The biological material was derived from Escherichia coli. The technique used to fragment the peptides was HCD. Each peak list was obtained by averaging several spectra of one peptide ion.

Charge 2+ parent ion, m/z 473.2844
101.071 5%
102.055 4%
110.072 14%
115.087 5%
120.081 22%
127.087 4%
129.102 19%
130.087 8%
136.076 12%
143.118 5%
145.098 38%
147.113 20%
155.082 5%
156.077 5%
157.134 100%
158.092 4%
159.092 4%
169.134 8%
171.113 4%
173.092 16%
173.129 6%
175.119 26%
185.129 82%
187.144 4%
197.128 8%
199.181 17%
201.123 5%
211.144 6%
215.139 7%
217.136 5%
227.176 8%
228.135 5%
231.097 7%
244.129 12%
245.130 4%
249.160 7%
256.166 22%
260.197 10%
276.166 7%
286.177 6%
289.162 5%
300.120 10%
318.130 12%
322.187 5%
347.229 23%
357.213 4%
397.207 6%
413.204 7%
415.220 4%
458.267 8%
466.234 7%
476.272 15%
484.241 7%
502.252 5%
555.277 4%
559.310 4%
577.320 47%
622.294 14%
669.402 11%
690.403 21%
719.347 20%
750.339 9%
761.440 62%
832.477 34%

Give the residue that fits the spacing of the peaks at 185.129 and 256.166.
The gap comes to 71.037. The residue that fits is alanine (A), residue mass 71.037.

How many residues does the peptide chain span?
Residues: 9.

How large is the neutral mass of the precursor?
944.554 Da, from (m/z − 1.00728) × 2.

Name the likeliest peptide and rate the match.
1) LAAITESLK	0.99

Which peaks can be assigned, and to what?
102.055 -> immonium E, 129.102 -> y1-H2O, 130.087 -> y1-NH3, 147.113 -> y1, 157.134 -> a2, 173.129 -> int(SL-CO), 185.129 -> b2, 187.144 -> int(IT-CO), 197.128 -> int(IT-H2O), 201.123 -> int(SL), 215.139 -> int(IT), 231.097 -> int(TE), 256.166 -> b3, 260.197 -> y2, 286.177 -> int(AIT), 289.162 -> y5++, 300.120 -> int(TES-H2O), 318.130 -> int(TES), 347.229 -> y3, 357.213 -> int(AAIT), 415.220 -> int(AITE), 458.267 -> y4-H2O, 476.272 -> y4, 559.310 -> y5-H2O, 577.320 -> y5, 690.403 -> y6, 761.440 -> y7, 832.477 -> y8

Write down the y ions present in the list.
y1, y2, y3, y4, y5, y6, y7 and y8.

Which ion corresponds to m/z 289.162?
The ion observed at m/z 289.162 is y5++. It represents the last 5 residues (TESLK), charge 2+.